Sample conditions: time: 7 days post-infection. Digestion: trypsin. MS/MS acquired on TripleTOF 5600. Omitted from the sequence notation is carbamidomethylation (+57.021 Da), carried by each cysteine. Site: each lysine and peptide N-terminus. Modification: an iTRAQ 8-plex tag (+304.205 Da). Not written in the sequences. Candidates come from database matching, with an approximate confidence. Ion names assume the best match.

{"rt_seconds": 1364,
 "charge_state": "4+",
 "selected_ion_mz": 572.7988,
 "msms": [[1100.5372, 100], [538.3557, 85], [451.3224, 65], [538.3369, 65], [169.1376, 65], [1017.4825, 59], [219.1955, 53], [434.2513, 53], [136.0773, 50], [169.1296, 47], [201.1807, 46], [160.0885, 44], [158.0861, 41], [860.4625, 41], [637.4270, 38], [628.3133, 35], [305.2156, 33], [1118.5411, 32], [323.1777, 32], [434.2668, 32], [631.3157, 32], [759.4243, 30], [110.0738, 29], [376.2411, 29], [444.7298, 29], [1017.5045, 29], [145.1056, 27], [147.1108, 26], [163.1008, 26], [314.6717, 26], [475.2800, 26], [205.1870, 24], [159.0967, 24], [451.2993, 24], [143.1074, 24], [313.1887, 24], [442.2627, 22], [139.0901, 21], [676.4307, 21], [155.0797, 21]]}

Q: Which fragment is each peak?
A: 451.3224 -> y1, 538.3557 -> y2, 637.4270 -> y3, 434.2513 -> b1, 314.6717 -> b3^2+, 444.7298 -> b5^2+, 1017.5045 -> b6, 1118.5411 -> b7, 1100.5372 -> b7-H2O, 110.0738 -> Imm-H, 136.0773 -> Imm-Y, 305.2156 -> cleaved tag

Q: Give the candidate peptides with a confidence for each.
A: EHGPYETYEGSPVSK, near certain

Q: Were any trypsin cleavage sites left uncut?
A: Missed sites: 0.

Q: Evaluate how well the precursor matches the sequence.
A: The calculated m/z comes out at 572.7968, for an error of +3.4 ppm.

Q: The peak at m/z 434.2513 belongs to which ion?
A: The peak at m/z 434.2513 is the ion b1, which here means the first residue (E), charge 1+.

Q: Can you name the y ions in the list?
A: y1, y2 and y3.